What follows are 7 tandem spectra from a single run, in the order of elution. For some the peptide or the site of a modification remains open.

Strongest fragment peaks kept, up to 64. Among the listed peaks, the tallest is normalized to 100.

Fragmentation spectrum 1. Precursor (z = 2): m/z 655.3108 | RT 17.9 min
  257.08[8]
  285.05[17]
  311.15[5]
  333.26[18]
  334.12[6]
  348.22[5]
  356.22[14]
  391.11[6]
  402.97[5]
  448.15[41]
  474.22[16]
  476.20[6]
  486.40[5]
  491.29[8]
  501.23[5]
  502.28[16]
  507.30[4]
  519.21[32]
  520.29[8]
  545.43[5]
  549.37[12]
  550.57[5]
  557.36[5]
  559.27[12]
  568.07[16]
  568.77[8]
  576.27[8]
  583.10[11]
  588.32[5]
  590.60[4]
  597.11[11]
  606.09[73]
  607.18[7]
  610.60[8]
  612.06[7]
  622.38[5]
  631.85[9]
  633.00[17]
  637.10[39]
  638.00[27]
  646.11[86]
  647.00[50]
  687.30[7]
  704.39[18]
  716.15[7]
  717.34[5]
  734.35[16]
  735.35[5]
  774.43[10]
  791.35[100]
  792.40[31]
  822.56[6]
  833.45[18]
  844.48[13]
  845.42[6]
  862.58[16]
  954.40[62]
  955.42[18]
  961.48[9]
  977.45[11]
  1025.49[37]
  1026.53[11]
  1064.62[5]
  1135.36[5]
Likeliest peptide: VGQAYGQGTN(deam)SAR
Confidence in the match: near certain, 98%
PTMs: deamidation on N10
Protein: Probable cytosol aminopeptidase (pepA, O32106)
Interpreted peaks:
ion	m/z
y3	333.26
y4	448.15
y5	549.37
y7	734.35
y8	791.35
y9	954.40
y10	1025.49
b3	285.05
b4	356.22
b5	519.21
b6	576.27
b7	704.39
b9	862.58
b10	977.45
b11	1064.62
y6-18	588.32
y8-17	774.43
b5-18	501.23
b5-17	502.28
b6-17	559.27
b7-17	687.30
b9-18	844.48
a3	257.08
a5	491.29
y6 or y12(2+)	606.09
precursor-18(2+)	646.11
b5+i	520.29
y7+i	735.35
y8+i	792.40
y9+i	955.42
y10+i	1026.53

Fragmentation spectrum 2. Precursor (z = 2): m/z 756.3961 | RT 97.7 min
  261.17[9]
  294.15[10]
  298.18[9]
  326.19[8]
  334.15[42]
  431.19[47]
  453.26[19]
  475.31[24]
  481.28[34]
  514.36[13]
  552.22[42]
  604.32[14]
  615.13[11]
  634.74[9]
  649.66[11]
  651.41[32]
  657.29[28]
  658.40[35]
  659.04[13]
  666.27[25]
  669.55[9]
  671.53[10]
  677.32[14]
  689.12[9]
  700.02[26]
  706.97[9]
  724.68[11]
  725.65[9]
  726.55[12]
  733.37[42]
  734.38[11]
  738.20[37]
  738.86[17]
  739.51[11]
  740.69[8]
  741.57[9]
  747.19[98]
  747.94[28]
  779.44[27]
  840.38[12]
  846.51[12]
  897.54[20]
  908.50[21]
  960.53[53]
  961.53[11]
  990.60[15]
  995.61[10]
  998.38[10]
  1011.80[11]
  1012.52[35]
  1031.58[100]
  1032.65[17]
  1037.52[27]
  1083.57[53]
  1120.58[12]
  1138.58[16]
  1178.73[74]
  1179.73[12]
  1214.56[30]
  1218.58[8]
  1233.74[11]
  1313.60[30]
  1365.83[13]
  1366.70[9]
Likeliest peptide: (+26)-IGHFANIEETLNK
Confidence in the match: likely, 70%
Interpreted peaks:
ion	m/z
y2	261.17
y4	475.31
y5	604.32
y6	733.37
y7	846.51
y8	960.53
y9	1031.58
y10	1178.73
y11(2+)	658.40
b3	334.15
b4	481.28
b5	552.22
b6	666.27
b7	779.44
b8	908.50
b9	1037.52
b10	1138.58
b12	1365.83
b10-18	1120.58
b11-18	1233.74
a4	453.26
precursor-18(2+)	747.19
y6+i	734.38
y8+i	961.53
y9+i	1032.65
y10+i	1179.73
b12+i	1366.70

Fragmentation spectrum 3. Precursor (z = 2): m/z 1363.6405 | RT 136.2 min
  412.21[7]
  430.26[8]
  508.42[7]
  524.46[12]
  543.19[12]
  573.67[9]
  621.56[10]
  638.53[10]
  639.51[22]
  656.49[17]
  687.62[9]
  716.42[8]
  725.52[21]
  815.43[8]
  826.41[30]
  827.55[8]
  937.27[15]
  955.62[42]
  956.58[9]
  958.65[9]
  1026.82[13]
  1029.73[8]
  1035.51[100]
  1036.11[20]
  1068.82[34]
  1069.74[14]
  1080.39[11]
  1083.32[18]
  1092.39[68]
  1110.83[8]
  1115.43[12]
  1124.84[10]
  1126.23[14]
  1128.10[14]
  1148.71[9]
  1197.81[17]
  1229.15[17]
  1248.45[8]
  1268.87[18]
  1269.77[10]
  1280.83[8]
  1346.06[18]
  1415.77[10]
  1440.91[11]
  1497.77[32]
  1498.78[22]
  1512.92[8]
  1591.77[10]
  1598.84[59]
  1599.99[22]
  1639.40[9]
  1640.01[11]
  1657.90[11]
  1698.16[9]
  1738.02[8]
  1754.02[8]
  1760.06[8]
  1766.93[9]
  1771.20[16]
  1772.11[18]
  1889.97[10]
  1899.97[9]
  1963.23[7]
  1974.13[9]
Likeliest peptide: NDSIILPC(cam)DVTNDAEIETC(cam)FASIK as its M+1 isotope
Confidence in the match: near certain, 99%
PTMs: carbamidomethylation on C8 and carbamidomethylation on C19
Protein: Enoyl-[acyl-carrier-protein] reductase [NADH] FabI (fabI, P54616)
Interpreted peaks:
ion	m/z
y6	725.52
y7	826.41
y8	955.62
y9	1068.82
y10	1197.81
y11	1268.87
y13	1497.77
y14	1598.84
y15	1698.16
y18(2+)	1035.51
y19(2+)	1092.39
y20(2+)	1148.71
b4	430.26
b5	543.19
b6	656.49
b15	1657.90
b16	1771.20
b17	1899.97
y18-18(2+)	1026.82
y19-18(2+)	1083.32
b4-18	412.21
b6-18	638.53
b6-17	639.51
b10-17	1110.83
b13-17	1440.91
b15-18	1640.01
b16-17	1754.02
y7+i	827.55
y8+i	956.58
y9+i	1069.74
y11+i	1269.77
y13+i	1498.78
y14+i	1599.99
b16+i	1772.11

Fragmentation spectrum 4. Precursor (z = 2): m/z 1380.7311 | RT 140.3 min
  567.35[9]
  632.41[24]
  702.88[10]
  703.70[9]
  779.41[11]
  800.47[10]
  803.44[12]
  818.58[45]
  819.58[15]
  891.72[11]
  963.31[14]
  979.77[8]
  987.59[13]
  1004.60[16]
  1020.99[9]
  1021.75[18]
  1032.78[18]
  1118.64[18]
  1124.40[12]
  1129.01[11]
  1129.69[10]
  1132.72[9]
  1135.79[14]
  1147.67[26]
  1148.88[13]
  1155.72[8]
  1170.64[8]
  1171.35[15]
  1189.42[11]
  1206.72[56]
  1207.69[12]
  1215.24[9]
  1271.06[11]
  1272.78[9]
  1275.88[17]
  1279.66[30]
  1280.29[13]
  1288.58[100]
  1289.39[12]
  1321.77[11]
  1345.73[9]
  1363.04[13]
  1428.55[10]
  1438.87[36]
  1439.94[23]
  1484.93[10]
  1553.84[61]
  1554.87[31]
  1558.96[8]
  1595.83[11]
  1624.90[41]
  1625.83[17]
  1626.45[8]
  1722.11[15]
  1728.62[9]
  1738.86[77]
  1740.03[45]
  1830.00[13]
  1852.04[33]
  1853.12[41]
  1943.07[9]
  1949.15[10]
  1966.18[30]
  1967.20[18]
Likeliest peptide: IAPTIALNNLNADYQDTIDASLTIAK as its M+1 isotope
Confidence in the match: near certain, 99%
PTMs: none
Protein: Putative ABC transporter substrate-binding lipoprotein YhfQ (yhfQ, C0SP94)
Interpreted peaks:
ion	m/z
y6	632.41
y8	818.58
y10	1032.78
y11	1147.67
y12	1275.88
y13	1438.87
y14	1553.84
y15	1624.90
y16	1738.86
y17	1852.04
y18	1966.18
y21(2+)	1132.72
y22(2+)	1189.42
y24(2+)	1288.58
b6	567.35
b10	1021.75
b11	1135.79
b12	1206.72
b13	1321.77
b14	1484.93
y8-18	800.47
y11-18	1129.69
b9-17	891.72
b10-17	1004.60
b11-17	1118.64
b15-17	1595.83
y8+i	819.58
b12+i	1207.69
y13+i	1439.94
y14+i	1554.87
y15+i	1625.83
y16+i	1740.03
y17+i	1853.12
y18+i	1967.20

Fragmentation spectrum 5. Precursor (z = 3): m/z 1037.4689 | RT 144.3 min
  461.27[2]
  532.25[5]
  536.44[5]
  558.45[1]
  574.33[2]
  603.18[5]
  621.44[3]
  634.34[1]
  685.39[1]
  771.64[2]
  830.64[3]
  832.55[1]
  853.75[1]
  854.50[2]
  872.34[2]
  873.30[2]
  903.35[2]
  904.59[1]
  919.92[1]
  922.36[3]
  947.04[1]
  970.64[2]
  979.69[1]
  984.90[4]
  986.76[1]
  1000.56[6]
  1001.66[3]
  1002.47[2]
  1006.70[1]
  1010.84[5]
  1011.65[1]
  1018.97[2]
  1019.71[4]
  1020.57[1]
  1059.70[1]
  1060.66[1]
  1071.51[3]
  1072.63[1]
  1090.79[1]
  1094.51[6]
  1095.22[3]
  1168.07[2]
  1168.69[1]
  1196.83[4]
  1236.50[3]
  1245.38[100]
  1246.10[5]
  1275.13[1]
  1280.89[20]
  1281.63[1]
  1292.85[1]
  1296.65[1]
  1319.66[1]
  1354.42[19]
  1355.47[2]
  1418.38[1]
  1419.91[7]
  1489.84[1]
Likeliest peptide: ASIMFAPGFGC(cam)DQSVWNAVAPAFEEDHR as its M+1 isotope
Confidence in the match: very likely, 90%
Could also be: ASIMFAPGFGC(cam)DQSVWN(deam)AVAPAFEEDHR (long shot, 5%)
The extra dalton could be deamidation or an isotope peak.
PTMs: carbamidomethylation on C11
Protein: Sigma factor SigB regulation protein RsbQ (rsbQ, O07015)
Interpreted peaks (best match):
ion	m/z
y7	903.35
y8	1000.56
y9	1071.51
y9(2+)	536.44
y19(2+)	1094.51
y20(2+)	1168.07
y21(2+)	1196.83
y22(2+)	1245.38
y22(3+)	830.64
y23(2+)	1280.89
y24(2+)	1354.42
y25(2+)	1419.91
b9	922.36
b5-18	532.25
b6-18	603.18
y8+i	1001.66
y9+i	1072.63

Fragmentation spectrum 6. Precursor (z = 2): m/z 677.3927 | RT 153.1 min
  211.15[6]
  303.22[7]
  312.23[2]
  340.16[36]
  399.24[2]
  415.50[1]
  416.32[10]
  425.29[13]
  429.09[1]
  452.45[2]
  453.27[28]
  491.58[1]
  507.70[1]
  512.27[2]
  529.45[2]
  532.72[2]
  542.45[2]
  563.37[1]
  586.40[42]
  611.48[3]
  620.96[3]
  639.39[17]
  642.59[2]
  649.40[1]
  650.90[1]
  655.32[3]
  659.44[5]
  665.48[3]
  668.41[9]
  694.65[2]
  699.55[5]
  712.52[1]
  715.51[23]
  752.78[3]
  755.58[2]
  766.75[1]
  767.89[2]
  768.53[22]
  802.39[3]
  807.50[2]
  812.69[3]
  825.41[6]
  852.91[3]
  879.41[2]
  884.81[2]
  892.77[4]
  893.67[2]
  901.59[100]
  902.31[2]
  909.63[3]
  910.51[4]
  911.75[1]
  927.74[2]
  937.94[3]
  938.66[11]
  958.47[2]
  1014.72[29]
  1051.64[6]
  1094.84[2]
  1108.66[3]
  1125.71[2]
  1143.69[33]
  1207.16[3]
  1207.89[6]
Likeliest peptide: (+26)-LAEIWEGILGVK
Confidence in the match: very likely, 90%
PTMs: an acetaldehyde adduct on the N-terminus
Protein: Surfactin synthase subunit 2 (srfAB, Q04747)
Interpreted peaks:
ion	m/z
y3	303.22
y4	416.32
y5	529.45
y6	586.40
y7	715.51
y8	901.59
y9	1014.72
y10	1143.69
b2	211.15
b3	340.16
b4	453.27
b5	639.39
b6	768.53
b7	825.41
b8	938.66
b9	1051.64
b10	1108.66
b11	1207.89
a3	312.23
a4	425.29
a5	611.48
a8	910.51
precursor-18(2+)	668.41

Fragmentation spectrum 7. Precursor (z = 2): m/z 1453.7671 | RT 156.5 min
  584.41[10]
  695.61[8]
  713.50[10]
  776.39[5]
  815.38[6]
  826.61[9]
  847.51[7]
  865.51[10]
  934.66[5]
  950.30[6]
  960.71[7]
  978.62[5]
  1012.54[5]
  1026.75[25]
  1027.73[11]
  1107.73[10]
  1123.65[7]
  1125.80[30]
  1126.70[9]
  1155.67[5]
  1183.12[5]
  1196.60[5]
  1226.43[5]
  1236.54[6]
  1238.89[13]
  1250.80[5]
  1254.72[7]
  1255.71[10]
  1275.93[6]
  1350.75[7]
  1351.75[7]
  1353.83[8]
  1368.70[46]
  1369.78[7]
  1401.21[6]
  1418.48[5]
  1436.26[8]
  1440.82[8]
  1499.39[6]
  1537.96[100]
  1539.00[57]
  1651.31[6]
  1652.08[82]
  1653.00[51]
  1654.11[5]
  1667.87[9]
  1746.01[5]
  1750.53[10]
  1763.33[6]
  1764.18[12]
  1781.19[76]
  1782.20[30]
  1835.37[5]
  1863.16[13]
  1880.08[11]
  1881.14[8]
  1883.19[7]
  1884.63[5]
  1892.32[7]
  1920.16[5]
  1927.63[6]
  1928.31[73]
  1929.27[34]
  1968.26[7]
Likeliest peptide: YEGVTAMLLFENPSDIVSLIEAGVPIK as its M+1 isotope
Confidence in the match: near certain, 98%
PTMs: none
Protein: PTS system fructose-specific EIIB component (levE, P26380)
Interpreted peaks:
ion	m/z
y6	584.41
y7	713.50
y8	826.61
y10	1026.75
y11	1125.80
y12	1238.89
y13	1353.83
y14	1440.82
y15	1537.96
y16	1652.08
y17	1781.19
y18	1928.31
b8	865.51
b9	978.62
b11	1254.72
b12	1368.70
b15	1667.87
b17	1880.08
y7-18	695.61
b8-18	847.51
b9-18	960.71
b12-18	1350.75
b10-18 or y11-18	1107.73
y10+i	1027.73
y11+i	1126.70
b12+i	1369.78
y15+i	1539.00
y16+i	1653.00
y17+i	1782.20
b17+i	1881.14
y18+i	1929.27

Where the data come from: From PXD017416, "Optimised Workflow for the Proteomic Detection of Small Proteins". In terms of species, the sample is from Bacillus subtilis subsp. subtilis str. 168. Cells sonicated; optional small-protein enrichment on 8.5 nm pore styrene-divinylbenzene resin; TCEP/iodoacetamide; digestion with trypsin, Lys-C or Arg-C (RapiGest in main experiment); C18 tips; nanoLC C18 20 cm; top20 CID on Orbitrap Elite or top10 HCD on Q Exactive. Sample conditions: strain: 168 trp+; material: cells; extract: trypsin digest; method: LTQ Orbitrap Elite, CID. Protease used: trypsin. The peptide ions were fragmented by CID. MS2 resolution: low (0.5 m/z tolerance).